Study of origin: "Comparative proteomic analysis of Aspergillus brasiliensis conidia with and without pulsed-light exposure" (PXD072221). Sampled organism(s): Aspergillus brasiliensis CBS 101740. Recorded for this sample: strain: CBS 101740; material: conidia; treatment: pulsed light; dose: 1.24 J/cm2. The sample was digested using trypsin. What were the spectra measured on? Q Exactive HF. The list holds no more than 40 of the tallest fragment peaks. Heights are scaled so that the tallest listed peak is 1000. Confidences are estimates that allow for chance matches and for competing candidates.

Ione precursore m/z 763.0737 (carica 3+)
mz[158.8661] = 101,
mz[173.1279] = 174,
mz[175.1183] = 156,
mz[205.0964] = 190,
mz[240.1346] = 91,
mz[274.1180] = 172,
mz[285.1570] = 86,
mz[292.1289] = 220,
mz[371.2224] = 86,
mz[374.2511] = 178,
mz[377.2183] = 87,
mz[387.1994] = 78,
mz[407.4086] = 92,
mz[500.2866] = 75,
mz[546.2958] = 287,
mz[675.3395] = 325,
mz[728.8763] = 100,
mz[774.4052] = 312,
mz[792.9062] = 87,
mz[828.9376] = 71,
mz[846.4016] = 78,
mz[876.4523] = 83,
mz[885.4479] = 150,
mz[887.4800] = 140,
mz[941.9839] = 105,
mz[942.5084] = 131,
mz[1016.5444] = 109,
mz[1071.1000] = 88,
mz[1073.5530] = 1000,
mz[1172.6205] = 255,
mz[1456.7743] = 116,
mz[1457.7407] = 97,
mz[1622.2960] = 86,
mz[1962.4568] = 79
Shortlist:
1) FGSILNAQGNLVGELVEGDAKR [99%]
Elemental formula: C99H163N29O33 | Error: +1.1 ppm | Explained intensity: 75% | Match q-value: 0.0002 | From protein: DUF6987 domain-containing protein (ASPBRDRAFT_130294, A0A1L9UDQ2) | Taxon: Aspergillus brasiliensis | Measured neutral mass: 2286.199 Da
Assigned peaks: {"175.1183": "y1", "374.2511": "y3", "546.2958": "y5", "675.3395": "y6", "774.4052": "y7", "887.4800": "y8", "1016.5444": "y9", "1073.5530": "y10", "1172.6205": "y11", "1456.7743": "y14", "728.8763": "y14²⁺", "792.9062": "y15²⁺", "885.4479": "y17²⁺", "941.9839": "y18²⁺", "205.0964": "b2", "292.1289": "b3", "876.4523": "y17-H2O²⁺", "274.1180": "b3-H2O", "387.1994": "b4-H2O", "500.2866": "b5-H2O"}